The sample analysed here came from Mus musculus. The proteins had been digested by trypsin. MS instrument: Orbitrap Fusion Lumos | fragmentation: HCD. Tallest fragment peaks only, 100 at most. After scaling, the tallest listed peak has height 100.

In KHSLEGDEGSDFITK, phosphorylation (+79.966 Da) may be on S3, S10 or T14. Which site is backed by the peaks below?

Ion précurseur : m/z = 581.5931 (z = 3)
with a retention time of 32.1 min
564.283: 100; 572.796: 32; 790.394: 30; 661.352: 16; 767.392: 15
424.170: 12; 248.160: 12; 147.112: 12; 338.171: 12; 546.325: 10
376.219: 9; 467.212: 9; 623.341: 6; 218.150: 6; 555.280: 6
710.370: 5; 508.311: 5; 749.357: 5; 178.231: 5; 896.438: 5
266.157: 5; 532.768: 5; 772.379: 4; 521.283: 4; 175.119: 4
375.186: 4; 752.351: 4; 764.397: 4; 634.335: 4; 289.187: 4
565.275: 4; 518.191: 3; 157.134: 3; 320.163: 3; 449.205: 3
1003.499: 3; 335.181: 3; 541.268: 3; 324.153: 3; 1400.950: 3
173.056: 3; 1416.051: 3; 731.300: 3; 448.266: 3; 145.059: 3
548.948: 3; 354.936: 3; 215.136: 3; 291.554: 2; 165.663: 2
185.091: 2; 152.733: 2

The modification is located at S3, i.e. KHS[Phospho]LEGDEGSDFITK. What is seen for b7^2 at 424.170, y6 at 710.370 and y7 at 767.392 fits S3 and does not fit S10. The modification must be on S3, not on T14, to fit y2 at 248.160, b7^2 at 424.170 and y7 at 767.392.

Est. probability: 99%
Explained peaks: y1 = 147.112, y2 = 248.160, y4 = 508.311, y5 = 623.341, y6 = 710.370, y7 = 767.392, y8 = 896.438, b2 = 266.157, b7^2 = 424.170, b3-H3PO4 = 335.181, b4-H3PO4 = 448.266, b6-H3PO4 = 634.335, b7-H3PO4 = 749.357, b7-H3PO4^2 = 375.186